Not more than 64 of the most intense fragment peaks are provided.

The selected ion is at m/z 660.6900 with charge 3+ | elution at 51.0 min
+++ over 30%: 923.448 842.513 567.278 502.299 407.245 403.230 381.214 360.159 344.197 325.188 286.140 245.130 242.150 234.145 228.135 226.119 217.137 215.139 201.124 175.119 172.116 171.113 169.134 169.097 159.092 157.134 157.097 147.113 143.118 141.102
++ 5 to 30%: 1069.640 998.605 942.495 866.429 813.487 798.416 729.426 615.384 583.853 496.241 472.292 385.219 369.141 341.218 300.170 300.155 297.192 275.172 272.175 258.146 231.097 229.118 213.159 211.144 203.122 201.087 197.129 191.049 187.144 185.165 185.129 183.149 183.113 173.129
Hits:
- MLDIKPFVIGDAIADFSK (99%)
Molecular formula: C92H146N20O26S | Monoisotopic mass: 1979.0438 Da | Precursor error: +2.2 ppm | Specificity: one end was not made by the enzyme | Stretches of unproven order: M1-L2, I4-I9, D11-I13
Peak labels: 147.113 -> y1, 217.137 -> a2, 234.145 -> y2, 245.130 -> b2, 286.140 -> internal IGD, 300.155 -> internal DAI, 344.197 -> internal PFV, 360.159 -> b3, 381.214 -> y3, 472.292 -> internal KPFV, 496.241 -> y4, 567.278 -> y5, 866.429 -> y8, 923.448 -> y9

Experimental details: This sample is of Vibrio anguillarum origin. Peptides were generated by digestion with trypsin. The peptide ions were fragmented by HCD; the mass spectrometer was Q Exactive.